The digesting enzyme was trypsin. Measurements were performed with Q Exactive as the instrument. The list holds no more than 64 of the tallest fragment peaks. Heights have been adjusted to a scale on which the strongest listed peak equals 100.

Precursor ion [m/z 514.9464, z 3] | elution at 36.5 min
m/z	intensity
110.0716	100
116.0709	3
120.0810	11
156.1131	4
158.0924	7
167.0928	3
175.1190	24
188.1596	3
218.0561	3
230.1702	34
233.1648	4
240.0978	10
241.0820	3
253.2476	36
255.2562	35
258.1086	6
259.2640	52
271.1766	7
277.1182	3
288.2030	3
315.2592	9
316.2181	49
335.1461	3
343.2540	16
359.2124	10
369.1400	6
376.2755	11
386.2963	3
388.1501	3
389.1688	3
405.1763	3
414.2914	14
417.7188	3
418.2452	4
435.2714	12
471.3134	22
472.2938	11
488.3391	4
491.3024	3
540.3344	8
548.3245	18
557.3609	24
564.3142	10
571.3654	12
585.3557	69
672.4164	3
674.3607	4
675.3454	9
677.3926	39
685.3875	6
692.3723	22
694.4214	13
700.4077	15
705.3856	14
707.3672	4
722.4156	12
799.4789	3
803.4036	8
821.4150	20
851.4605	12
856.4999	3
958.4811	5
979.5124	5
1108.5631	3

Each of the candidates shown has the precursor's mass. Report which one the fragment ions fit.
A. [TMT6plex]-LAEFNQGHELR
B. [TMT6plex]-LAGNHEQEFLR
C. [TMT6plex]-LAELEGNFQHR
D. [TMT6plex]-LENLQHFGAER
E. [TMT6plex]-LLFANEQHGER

B, which is [TMT6plex]-LAGNHEQEFLR. The b and y ions that match come to 4 for A, 15 for B, 3 for C, 3 for D and 2 for E.

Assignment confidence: 99%
Identified fragments: y1+ +R (175.1190) | y2+ +L (288.2030) | y3+ +F (435.2714) | y4+ +E (564.3142) | y5+ +Q (692.3723) | y6+ +E (821.4150) | y7+ +H (958.4811) | b1+ +[TMT6plex]-L (343.2540) | b2+ +A (414.2914) | b3+ +G (471.3134) | b4+ +N (585.3557) | b5+ +H (722.4156) | b6+ +E (851.4605) | b7+ +Q (979.5124) | b8+ +E (1108.5631) | y1-NH3+ (158.0924) | y2-NH3+ (271.1766) | y3-NH3+ (418.2452) | y5-H2O+ (674.3607) | y5-NH3+ (675.3454) | y6-H2O+ (803.4036) | b5-NH3+ (705.3856) | b6-NH3++ (417.7188) | a1+ (315.2592) | a2+ (386.2963) | a4+ (557.3609) | a5+ (694.4214) | int. EQ-H2O (240.0978) | int. EQ (258.1086) | int. EF (277.1182) | int. QEF (405.1763) | imm H (110.0716) | imm F (120.0810) | cleaved tag (230.1702)